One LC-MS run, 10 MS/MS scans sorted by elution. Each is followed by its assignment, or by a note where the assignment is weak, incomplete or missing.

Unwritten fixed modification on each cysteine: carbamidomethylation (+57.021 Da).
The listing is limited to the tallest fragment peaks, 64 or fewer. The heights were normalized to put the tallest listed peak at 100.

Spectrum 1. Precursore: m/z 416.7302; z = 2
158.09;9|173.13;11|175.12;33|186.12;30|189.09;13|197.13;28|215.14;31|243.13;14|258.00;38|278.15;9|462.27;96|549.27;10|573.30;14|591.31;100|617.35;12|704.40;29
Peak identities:
ion	m/z
y1 +R	175.12
y4 +SSL	462.27
y5 +E	591.31
y6 +L	704.40
y1-NH3	158.09
y5-H2O	573.30
internal LE-CO	215.14
internal LE	243.13
Leading candidate: GALESSLR (high, 95%)
Intensity explained: 69%; Backbone bonds with an ion: 4 of 7; Organism: Pseudomonas aeruginosa; Observed mass: 831.446 Da

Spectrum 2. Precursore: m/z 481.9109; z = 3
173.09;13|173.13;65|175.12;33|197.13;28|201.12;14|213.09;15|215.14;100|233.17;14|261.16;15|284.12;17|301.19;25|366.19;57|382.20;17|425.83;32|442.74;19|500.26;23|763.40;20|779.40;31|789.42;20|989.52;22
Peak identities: none made
Leading candidate: none found
Observed mass: 1442.711 Da

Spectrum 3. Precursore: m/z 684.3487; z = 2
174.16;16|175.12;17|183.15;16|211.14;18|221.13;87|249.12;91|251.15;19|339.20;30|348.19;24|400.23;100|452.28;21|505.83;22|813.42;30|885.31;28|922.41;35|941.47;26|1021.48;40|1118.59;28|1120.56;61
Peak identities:
ion	m/z
y1 +R	175.12
y3 +PQ	400.23
y7	813.42
y8 +Q	941.47
internal PIQ	339.20
Leading candidate: DTPIQLQGDPQR (high, 85%)
Intensity explained: 29%; Backbone bonds with an ion: 4 of 11; Organism: Pseudomonas aeruginosa; Observed mass: 1366.683 Da

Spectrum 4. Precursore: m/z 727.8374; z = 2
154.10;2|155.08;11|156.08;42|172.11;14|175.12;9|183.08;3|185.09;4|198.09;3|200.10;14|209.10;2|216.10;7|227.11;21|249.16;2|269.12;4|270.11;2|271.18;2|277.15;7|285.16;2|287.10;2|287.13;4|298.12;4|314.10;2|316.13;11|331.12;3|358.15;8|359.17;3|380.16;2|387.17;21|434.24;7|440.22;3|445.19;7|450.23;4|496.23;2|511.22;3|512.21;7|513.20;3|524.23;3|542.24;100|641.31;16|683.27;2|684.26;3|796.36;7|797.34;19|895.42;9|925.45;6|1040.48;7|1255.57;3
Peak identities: none made
Leading candidate: no confident match
Observed mass: 1453.660 Da

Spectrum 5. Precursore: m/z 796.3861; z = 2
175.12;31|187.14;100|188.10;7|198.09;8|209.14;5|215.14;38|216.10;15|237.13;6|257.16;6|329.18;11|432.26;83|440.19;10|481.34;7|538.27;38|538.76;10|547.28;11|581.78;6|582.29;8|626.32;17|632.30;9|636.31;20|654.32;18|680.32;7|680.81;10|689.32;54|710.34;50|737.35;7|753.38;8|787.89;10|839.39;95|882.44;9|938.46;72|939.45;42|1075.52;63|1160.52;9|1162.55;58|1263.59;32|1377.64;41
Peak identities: none made
Leading candidate: unassigned
Observed mass: 1590.758 Da

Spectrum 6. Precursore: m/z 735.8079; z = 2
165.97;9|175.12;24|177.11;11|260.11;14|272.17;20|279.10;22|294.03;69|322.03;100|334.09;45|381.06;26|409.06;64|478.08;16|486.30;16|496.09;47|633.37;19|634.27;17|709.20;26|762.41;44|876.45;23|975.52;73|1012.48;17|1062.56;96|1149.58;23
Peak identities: none made
Leading candidate: unassigned
Observed mass: 1469.601 Da

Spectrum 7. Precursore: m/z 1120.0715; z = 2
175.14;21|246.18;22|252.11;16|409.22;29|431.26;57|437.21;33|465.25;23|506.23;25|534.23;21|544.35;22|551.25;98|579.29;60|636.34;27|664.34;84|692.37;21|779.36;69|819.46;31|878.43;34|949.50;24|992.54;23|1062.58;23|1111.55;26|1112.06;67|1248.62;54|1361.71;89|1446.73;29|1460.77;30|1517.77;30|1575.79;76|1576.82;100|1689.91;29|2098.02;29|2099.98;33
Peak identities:
ion	m/z
y13	1361.71
y14 +V	1460.77
b7	779.36
b8 +V	878.43
prec-NH3²⁺	1111.55
prec-NH3²⁺ 13C	1112.06
Leading candidate: LDQHPSTVGMVARVCLATGAR (low, 60%)
Observed mass: 2238.128 Da

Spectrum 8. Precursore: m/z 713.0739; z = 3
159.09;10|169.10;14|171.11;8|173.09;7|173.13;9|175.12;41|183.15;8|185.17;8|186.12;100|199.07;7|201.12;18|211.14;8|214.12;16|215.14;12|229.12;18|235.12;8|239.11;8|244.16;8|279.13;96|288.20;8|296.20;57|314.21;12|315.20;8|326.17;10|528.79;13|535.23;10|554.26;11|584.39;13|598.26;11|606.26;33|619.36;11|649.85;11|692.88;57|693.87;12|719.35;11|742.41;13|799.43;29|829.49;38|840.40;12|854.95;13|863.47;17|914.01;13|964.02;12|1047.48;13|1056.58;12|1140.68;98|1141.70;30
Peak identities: none made
Leading candidate: no peptide assigned
Observed mass: 2136.200 Da

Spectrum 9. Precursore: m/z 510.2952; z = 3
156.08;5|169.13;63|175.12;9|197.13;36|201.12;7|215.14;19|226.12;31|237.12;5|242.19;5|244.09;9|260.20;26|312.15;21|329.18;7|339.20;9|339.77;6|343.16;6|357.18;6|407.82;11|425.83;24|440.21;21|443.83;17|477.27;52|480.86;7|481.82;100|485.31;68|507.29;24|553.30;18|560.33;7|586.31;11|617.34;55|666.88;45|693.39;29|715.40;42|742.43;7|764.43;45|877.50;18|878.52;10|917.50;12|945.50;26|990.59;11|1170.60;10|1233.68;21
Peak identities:
ion	m/z
y2 +LK	260.20
y11²⁺	666.88
y12²⁺ +P	715.40
y12³⁺	477.27
b2 +VP	197.13
b10	1170.60
y2-H2O	242.19
a2	169.13
Leading candidate: VPIEFAERVEVLK (moderate, 75%)
Observed mass: 1527.864 Da

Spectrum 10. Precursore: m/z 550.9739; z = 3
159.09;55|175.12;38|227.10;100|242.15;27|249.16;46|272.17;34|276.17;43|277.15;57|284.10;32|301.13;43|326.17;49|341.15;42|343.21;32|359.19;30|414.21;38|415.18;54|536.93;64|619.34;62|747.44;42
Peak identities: none made
Leading candidate: none found
Observed mass: 1649.900 Da

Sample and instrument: Origin (species): Pseudomonas aeruginosa PAO1. The sample: material: cells; medium: M9 minimal medium; time: 16 h (mid-log phase). The proteins were cleaved with trypsin. Spectra were acquired on Q Exactive.